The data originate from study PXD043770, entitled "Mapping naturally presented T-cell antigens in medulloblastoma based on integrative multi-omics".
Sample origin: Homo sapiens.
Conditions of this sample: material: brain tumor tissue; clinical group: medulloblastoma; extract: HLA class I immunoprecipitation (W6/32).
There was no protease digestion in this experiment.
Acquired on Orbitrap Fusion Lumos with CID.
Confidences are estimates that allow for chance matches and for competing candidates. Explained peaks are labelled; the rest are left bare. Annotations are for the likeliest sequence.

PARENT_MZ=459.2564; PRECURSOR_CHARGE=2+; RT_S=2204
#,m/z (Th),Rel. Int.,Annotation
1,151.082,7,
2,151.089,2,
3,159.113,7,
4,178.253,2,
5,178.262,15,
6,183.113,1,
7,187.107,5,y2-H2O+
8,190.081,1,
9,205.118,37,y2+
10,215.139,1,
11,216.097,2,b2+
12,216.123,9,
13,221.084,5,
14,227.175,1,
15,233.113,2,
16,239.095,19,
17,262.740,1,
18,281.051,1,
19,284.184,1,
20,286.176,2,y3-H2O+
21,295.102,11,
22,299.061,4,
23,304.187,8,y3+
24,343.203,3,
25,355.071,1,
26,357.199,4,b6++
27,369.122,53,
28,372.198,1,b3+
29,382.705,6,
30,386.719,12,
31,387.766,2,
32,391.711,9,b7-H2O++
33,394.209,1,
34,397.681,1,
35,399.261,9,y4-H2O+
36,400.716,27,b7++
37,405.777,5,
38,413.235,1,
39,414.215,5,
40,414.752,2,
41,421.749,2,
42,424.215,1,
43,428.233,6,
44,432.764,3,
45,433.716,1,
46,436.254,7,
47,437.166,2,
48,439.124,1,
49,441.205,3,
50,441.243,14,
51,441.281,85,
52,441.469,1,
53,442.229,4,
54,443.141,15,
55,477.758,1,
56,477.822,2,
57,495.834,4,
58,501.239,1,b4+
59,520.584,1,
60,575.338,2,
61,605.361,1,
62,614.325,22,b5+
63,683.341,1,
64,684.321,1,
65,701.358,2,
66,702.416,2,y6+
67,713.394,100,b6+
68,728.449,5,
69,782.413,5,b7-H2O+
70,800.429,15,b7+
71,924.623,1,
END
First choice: SQREIVSV [secure]
Molecular formula: C38H68N12O14; Calculated mass: 916.4978 Da; Precursor mass error: +0.5 ppm; Share of listed intensity explained: 42%; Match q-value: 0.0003; Source protein: Golgin subfamily A member 1 (GOLGA1, Q92805); Location: 473-480; Taxon: Homo sapiens; Neutral mass: 916.498 Da